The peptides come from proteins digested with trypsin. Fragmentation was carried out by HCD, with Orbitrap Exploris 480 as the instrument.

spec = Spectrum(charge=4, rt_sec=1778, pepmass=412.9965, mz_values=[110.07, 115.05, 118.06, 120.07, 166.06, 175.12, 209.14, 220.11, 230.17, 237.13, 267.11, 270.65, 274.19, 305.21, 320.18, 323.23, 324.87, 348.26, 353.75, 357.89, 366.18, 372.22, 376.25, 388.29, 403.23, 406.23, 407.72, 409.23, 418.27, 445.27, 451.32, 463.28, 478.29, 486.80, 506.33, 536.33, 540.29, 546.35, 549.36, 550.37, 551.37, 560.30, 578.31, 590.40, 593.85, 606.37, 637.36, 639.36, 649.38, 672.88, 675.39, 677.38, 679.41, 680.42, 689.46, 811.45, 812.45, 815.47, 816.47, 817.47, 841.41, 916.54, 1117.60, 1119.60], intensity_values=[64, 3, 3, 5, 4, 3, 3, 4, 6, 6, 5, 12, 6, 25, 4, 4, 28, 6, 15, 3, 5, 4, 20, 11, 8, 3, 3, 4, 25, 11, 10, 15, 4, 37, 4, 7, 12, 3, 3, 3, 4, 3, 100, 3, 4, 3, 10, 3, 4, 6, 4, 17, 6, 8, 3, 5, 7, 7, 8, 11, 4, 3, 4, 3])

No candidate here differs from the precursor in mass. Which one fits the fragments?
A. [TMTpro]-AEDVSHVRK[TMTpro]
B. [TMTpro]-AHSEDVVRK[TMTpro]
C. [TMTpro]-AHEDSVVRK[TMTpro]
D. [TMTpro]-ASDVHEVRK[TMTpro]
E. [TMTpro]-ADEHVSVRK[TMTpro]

D, namely [TMTpro]-ASDVHEVRK[TMTpro]. Ion types: b and y; matched: 4 for A, 4 for B, 4 for C, 14 for D and 4 for E.

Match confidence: very strong, 99%
Peaks accounted for:
ion	m/z
immonium H	110.07
internal VH-CO	209.14
internal VH	237.13
internal HE	267.11
intact tag	305.21
y5^3	324.87
a1	348.26
y3^2	353.75
y6^3	357.89
internal VHE	366.18
b1	376.25
b5^2	407.72
y4^2	418.27
b2-H2O	445.27
y1	451.32
b2	463.28
y5-NH3^2	478.29
y5^2	486.80
y6^2	536.33
b3-H2O	560.30
b3	578.31
y2-NH3	590.40
y7^2	593.85
y8^2	637.36
a4	649.38
b4	677.38
y3-NH3	689.46